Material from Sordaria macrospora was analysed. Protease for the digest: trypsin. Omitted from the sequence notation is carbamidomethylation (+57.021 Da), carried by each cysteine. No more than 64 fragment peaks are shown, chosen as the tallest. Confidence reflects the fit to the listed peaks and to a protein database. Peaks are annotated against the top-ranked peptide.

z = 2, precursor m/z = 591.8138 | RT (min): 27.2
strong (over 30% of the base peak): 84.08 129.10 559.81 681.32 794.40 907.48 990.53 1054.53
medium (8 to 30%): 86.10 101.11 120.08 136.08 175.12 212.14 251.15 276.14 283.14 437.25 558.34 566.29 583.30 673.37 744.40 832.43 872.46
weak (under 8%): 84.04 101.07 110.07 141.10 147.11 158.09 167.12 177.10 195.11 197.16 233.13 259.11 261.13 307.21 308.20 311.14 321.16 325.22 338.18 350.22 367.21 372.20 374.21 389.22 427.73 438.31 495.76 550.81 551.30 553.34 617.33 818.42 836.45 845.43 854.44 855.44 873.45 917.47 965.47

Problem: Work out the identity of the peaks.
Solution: 84.04: Imm-E-H2O | 84.08: Imm-K-NH3 | 86.10: Imm-L/I | 101.11: a1 | 136.08: Imm-Y | 158.09: y1-NH3 | 175.12: y1 | 212.14: b2-CH4SO | 233.13: internal M(+15.99)I-CO | 259.11: b2-NH3 | 261.13: internal M(+15.99)I | 276.14: b2 | 321.16: y2-NH3 | 325.22: b3-CH4SO | 338.18: y2 | 372.20: b3-NH3 | 374.21: internal M(+15.99)IL | 389.22: b3 | 437.25: y3 | 438.31: b4-CH4SO | 553.34: b5-CH4SO | 559.81: parent-CH4SO²⁺ | 566.29: y4 | 583.30: parent-NH3²⁺ | 617.33: b5 | 681.32: y5 | 794.40: y6 | 907.48: y7 | 990.53: y8-CH4SO | 1054.53: y8

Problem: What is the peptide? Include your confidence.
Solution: {"KM(+15.99)ILDEVYR": 0.99}

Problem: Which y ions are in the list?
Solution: y1, y2, y3, y4, y5, y6, y7 and y8.

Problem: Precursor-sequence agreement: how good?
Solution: theoretical_mz=591.8130; error=+1.4 ppm.